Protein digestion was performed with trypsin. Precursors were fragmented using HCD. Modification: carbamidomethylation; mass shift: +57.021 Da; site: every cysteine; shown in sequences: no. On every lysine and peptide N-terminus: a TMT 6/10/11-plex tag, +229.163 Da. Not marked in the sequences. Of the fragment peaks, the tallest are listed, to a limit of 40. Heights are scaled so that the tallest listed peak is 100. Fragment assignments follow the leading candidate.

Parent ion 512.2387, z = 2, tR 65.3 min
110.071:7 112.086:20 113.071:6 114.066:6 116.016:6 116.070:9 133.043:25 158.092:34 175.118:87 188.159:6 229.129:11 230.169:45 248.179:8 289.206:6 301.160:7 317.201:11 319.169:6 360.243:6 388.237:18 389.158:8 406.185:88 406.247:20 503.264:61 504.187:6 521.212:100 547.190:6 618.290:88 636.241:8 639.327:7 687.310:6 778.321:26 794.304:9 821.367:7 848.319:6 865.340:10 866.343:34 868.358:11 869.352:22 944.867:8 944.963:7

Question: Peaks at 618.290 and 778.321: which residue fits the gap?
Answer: Difference 160.031, in line with cysteine (C) with carbamidomethylation (residue mass 160.031).

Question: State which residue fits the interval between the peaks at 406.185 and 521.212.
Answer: They sit 115.027 apart, and that matches aspartate (D) (residue mass 115.027).

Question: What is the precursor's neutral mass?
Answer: Using (m/z − 1.00728) × 2, the mass is 1022.463 Da.

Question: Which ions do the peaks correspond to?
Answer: y1 +R 175.12, y3 +CA 406.19, y4 +D 521.21, y5 +D 636.24, b1 +S 317.20, b2 +A 388.24, b3 +D 503.26, b4 +D 618.29, b5 +C 778.32, y1-NH3 158.09, y2-NH3 229.13, y3-NH3 389.16, y4-NH3 504.19, a1 289.21, a2 360.24, imm R-NH3 112.09, imm C(cam) 133.04, tag ion 230.17

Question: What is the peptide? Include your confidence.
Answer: SADDCAR
Estimated confidence: near certain
Runners-up: none found

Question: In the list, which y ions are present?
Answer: y1, y3, y4 and y5.

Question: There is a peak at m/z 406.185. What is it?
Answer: m/z 406.185 corresponds to y3, i.e. the last 3 residues (CAR), charge 1+.